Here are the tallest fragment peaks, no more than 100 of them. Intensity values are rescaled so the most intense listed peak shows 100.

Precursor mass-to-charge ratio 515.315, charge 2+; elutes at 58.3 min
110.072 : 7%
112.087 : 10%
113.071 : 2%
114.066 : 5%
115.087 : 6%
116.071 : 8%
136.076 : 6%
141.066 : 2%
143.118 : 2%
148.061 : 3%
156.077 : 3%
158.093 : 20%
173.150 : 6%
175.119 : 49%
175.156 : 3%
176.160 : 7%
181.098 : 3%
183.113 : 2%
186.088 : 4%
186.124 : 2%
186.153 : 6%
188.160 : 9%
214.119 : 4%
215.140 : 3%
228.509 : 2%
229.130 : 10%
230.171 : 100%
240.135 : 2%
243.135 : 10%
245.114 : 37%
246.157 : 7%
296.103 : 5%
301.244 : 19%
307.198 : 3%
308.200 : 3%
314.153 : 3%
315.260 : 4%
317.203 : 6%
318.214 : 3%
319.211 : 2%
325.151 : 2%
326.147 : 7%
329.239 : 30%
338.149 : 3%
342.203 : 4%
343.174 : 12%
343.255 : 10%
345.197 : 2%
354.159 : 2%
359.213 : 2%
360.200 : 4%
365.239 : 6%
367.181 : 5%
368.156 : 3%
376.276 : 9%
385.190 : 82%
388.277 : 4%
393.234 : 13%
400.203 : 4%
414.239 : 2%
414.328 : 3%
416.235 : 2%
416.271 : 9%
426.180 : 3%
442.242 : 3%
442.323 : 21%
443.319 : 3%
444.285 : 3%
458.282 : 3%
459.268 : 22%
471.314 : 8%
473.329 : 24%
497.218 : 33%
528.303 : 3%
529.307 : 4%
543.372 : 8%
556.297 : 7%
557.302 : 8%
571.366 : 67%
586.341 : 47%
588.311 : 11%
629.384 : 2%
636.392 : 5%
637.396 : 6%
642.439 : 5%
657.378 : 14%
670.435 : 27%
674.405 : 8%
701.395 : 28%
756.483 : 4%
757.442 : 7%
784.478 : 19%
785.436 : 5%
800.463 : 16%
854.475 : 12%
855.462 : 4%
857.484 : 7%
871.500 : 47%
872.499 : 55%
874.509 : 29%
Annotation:
- 112.087: immonium R-NH3
- 158.093: y1-NH3+
- 175.119: y1+
- 229.130: y2-NH3+
- 230.171: tag ion
- 246.157: y2+
- 301.244: a1+
- 329.239: b1+
- 342.203: int IEV
- 343.174: y3-NH3+
- 360.200: y3+
- 414.328: a2+
- 442.242: y4-NH3+
- 442.323: b2+
- 459.268: y4+
- 543.372: a3+
- 571.366: b3+
- 588.311: y5+
- 642.439: a4+
- 670.435: b4+
- 701.395: y6+
- 756.483: a5+
- 784.478: b5+
Candidate: [TMT6plex]-VIEVNAR
Certainty: confident
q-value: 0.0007
Protein match: Carbamoyl phosphate synthase arginine-specific large chain (CPA2, P03965)
Location: 315-321
Observed mass: 1028.615 Da

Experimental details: This one is from Saccharomyces cerevisiae. Experimental condition: strain: BY4743 (diploid); material: isolated nuclei. Digestion enzyme: trypsin. Mass spectrometer: Q Exactive.